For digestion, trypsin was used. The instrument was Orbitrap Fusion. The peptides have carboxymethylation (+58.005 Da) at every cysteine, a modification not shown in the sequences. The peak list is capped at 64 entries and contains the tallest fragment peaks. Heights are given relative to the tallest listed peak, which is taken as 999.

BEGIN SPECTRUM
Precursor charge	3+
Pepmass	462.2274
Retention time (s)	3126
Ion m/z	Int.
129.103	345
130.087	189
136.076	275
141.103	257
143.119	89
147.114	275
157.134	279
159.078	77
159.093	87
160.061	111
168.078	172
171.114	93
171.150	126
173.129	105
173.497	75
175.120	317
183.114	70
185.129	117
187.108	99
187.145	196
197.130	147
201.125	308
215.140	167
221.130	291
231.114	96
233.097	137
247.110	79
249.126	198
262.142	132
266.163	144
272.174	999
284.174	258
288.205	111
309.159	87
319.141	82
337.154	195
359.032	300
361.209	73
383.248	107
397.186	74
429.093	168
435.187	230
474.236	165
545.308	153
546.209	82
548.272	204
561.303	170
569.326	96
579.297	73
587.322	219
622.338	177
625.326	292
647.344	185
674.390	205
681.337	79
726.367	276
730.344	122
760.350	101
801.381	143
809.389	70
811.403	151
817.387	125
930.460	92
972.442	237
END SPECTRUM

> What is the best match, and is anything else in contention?
IADLGNACWVHK - 99%

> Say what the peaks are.
129.10 y1-H2O, 157.13 a2, 147.11 y1, 284.17 y2, 972.44 y8, 130.09 y1-NH3, 266.16 y2-H2O, 801.38 y6, 730.34 y5, 185.13 b2, 383.25 y3, 569.33 y4, 159.09 W immonium

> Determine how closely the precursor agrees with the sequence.
The m/z calculates to 462.2274, so the error is -0.1 ppm.

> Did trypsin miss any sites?
No missed sites.

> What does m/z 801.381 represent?
The identity of the m/z 801.381 peak is y6: the last 6 residues (ACWVHK), charge 1+.

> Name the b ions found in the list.
b2.